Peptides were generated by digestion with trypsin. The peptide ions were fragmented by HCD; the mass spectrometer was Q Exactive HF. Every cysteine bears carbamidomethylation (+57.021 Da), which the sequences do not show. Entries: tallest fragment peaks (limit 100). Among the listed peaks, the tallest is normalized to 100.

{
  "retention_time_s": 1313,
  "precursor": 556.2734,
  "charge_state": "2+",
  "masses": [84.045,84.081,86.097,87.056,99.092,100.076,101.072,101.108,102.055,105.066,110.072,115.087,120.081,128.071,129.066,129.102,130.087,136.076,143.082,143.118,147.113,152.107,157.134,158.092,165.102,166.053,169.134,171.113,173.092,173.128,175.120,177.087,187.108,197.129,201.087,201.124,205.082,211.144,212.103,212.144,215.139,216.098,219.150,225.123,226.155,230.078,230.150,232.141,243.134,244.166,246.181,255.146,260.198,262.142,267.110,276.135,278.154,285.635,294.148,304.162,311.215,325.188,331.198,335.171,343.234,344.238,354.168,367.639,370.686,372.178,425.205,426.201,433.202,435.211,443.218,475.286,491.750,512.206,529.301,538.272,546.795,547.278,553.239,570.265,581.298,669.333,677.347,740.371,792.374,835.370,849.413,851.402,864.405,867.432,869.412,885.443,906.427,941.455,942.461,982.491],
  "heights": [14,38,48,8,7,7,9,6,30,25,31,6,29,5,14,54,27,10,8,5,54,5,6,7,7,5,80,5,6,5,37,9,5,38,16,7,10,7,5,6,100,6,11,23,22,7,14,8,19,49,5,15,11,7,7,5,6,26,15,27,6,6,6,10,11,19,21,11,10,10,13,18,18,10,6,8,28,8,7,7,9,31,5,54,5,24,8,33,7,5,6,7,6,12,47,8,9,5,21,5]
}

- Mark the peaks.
  215.139 a2, 570.265 y4, 86.097 L/I immonium, 869.412 y7, 175.120 y1, 740.371 y6, 110.072 H immonium, 547.278 prec-H2O^2, 102.055 a1, 491.750 y8^2, 304.162 y2, 285.635 y4^2, 669.333 y5, 225.123 b2-H2O, 354.168 b3-H2O, 243.134 b2, 433.202 y3, 426.201 y7-H2O^2, 201.087 int(EA), 84.045 E-H2O immonium, 425.205 b4-H2O, 335.171 y5^2, 435.211 y7^2, 372.178 b3, 370.686 y6^2, 851.402 y7-H2O, 158.092 y1-NH3, 267.110 int(HE), 443.218 b4, 173.092 int(EA-CO), 553.239 y4-NH3, 143.118 int(AV-CO), 171.113 int(AV), 982.491 y8

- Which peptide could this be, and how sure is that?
  EIEAVHEER (high)

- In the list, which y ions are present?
  y1, y2, y3, y4, y5, y6, y7 and y8.